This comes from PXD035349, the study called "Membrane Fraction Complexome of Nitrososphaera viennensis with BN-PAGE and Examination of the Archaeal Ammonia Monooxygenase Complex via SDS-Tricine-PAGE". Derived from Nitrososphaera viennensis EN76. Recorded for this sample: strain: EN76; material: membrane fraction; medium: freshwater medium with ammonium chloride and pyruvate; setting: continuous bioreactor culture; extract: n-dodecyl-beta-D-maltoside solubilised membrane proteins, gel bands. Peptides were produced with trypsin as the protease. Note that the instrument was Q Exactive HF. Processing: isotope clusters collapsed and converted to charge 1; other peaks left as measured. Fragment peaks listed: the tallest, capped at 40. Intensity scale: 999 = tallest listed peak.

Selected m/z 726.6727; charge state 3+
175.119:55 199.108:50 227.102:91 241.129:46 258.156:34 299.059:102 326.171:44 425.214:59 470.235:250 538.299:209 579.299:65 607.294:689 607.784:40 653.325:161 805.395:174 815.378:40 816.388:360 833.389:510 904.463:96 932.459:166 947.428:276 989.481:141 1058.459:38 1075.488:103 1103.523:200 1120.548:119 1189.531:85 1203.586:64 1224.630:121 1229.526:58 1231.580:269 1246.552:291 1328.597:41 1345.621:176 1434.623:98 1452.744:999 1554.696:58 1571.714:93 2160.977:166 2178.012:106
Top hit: TRPDHPEVGNQMYDLYSR - almost certain, 99%
Modifications: none; Theoretical neutral mass: 2176.9960 Da; Precursor error: +0.1 ppm; Share of listed intensity explained: 76%; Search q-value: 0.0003; Neutral mass: 2176.996 Da; Residues whose order the peaks leave open: T1-R2, P3-D4, P6-E7, Y16-S17
Fragment assignments:
* 175.119 = y1
* 199.108 = int. PE-CO
* 227.102 = int. PE
* 241.129 = b2-NH3
* 258.156 = b2
* 326.171 = int. PEV
* 425.214 = y3
* 470.235 = b4
* 538.299 = y4
* 579.299 = a5
* 607.294 = b5
* 607.784 = b11-NH3++
* 653.325 = y5
* 805.395 = a7
* 815.378 = b7-H2O
* 816.388 = y6
* 833.389 = b7
* 904.463 = a8
* 932.459 = b8
* 947.428 = y7
* 989.481 = b9
* 1058.459 = y8-NH3
* 1075.488 = y8
* 1103.523 = b10
* 1189.531 = y9
* 1203.586 = a11
* 1229.526 = y10-NH3
* 1231.580 = b11
* 1246.552 = y10
* 1328.597 = y11-NH3
* 1345.621 = y11
* 1554.696 = y13-NH3
* 1571.714 = y13
* 2178.012 = p